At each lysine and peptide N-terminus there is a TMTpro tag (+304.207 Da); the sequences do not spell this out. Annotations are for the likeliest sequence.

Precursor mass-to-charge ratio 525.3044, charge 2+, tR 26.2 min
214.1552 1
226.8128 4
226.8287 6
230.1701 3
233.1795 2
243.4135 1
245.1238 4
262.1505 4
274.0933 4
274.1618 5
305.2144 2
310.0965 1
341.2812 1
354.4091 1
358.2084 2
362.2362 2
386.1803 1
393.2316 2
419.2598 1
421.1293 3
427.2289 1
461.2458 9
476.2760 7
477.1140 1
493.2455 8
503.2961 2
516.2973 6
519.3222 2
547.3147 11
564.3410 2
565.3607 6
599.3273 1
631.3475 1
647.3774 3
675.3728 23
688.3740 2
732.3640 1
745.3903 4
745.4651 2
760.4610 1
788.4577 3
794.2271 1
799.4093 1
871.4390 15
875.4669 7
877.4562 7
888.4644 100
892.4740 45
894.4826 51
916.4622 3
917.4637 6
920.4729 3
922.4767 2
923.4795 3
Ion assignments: 262.1505 y2, 503.2961 y4, 631.3475 y6, 688.3740 y7, 362.2362 b1, 419.2598 b2, 476.2760 b3, 547.3147 b4, 675.3728 b5, 788.4577 b6, 245.1238 y2-NH3, 358.2084 y3-NH3, 519.3222 a4, 647.3774 a5, 760.4610 a6, 516.2973 precursor-H2O++, 305.2144 tag ion
Proposed peptide: GGGAQISR
Probability correct: 0.99
Other contenders: none
Modifications: only the fixed ones
Chemical formula: C37[13C]7H77N13[15N]2O14
Calculated monoisotopic mass: 1048.5950 Da
Mass error: -0.7 ppm
Explained intensity: 20%
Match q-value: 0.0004
Precursor neutral mass: 1048.594 Da
Stretches of unproven order: S7-R8

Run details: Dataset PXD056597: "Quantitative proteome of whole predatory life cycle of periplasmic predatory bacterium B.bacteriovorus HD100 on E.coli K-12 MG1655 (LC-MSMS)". Sampled organism(s): Bdellovibrio bacteriovorus HD100. Recorded for this sample: strain: HD100 and K-12 MG1655; material: cell pellet; genotype: wild type; medium: Ca/HEPES buffer. The sample was digested using trypsin. Run on Orbitrap Fusion Lumos.